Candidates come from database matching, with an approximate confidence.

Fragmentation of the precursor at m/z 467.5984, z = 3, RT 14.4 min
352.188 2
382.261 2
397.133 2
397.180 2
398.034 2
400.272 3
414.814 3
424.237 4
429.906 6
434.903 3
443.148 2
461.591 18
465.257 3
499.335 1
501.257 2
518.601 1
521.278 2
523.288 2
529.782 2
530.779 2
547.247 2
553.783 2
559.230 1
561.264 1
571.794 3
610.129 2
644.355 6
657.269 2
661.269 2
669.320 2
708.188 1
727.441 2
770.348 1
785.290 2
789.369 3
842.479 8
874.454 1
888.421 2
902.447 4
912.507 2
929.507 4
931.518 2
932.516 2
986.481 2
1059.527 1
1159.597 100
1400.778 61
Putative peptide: LKTESDDLVKPR 0.99
Modified residues: none
Theoretical neutral mass: 1399.7671 Da
Matched intensity: 79%
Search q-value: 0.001
Observed mass: 1399.773 Da
Peak annotations:
ion	m/z
y3	400.272
y4	499.335
y6	727.441
y7	842.479
y8	929.507
y8++	465.257
y9++	529.782
y10	1159.597
y11++	644.355
y11+++	429.906
b7	789.369
b8	902.447
b9++	501.257
y10-NH3++	571.794
a8	874.454
parent-H2O+++	461.591
parent	1400.778

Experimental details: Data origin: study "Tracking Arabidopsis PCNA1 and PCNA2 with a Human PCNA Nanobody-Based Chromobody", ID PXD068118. The material is from Arabidopsis thaliana. The digestion used trypsin. Acquisition was done on timsTOF Pro 2.